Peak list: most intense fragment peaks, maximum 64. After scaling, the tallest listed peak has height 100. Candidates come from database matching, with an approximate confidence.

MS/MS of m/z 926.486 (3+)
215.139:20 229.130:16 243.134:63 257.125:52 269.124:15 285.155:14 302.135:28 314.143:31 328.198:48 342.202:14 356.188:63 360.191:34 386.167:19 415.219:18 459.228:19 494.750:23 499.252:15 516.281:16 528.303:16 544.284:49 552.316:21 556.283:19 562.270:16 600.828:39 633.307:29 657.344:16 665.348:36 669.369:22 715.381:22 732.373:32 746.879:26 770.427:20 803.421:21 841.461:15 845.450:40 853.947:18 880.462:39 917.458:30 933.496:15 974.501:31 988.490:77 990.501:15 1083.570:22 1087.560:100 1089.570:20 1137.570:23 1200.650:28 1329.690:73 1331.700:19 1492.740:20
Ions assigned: y6 (516.28); b4 (285.16); b5 +A (356.19); b7 +PV (552.32); b8 +Y (715.38); b10 +MA (917.46); b11 +A (988.49); b12 +V (1087.56); b13 +L (1200.65); b14 +E (1329.69); b15 +Y (1492.74); y3-18 (257.13); y5-17 (386.17); y6-17 (499.25); a5 (328.20); int(TAE) (302.14); int(VLE) (342.20); int(PVY) (360.19); int(LTAE) (415.22); int(PVYMA) (562.27); int(PVYMAA) (633.31)
Rank 1: VGAGAPVYMAAVLEYLTAEILELAGNAA - 0.90
Molecular formula: C126H201N29O39S
Monoisotopic mass: 2776.4357 Da
Intensity explained: 50%
Backbone bonds with an ion: 11 of 27
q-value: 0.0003
Cleavage: one end was not made by the enzyme
Order not shown by the fragments: V1-G4, P6-V7, M9-A10, L16-E22, L23-A28

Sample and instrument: Sample organism: Mus musculus. Conditions of this sample: material: brain. Proteins were cut into peptides with trypsin. Spectra were acquired on Q Exactive.